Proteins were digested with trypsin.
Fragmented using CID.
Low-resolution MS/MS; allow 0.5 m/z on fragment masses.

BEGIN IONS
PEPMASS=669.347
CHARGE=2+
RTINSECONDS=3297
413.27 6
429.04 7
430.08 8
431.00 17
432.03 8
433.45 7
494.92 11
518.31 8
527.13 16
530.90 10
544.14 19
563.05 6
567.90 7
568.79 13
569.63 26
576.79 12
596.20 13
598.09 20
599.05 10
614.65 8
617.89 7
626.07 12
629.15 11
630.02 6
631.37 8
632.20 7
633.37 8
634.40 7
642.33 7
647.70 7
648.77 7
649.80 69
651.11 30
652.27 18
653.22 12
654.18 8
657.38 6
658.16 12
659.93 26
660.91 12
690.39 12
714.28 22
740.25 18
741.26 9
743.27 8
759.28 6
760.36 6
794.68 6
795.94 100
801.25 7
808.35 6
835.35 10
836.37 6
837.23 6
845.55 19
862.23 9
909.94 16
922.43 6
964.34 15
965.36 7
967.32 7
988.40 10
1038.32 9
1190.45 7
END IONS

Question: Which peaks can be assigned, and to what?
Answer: {"y4": 527.13, "y5 +A": 598.09, "y9": 967.32, "y10 +A": 1038.32, "b8 or y7": 740.25, "y5 isotope": 599.05}

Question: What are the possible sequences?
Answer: SLVANLAAANCYK (very high)

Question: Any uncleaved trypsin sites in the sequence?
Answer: The peptide contains none.

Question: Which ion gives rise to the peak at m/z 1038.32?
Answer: The annotation at m/z 1038.32 is y10, which stands for the last 10 residues (ANLAAANCYK), charge 1+.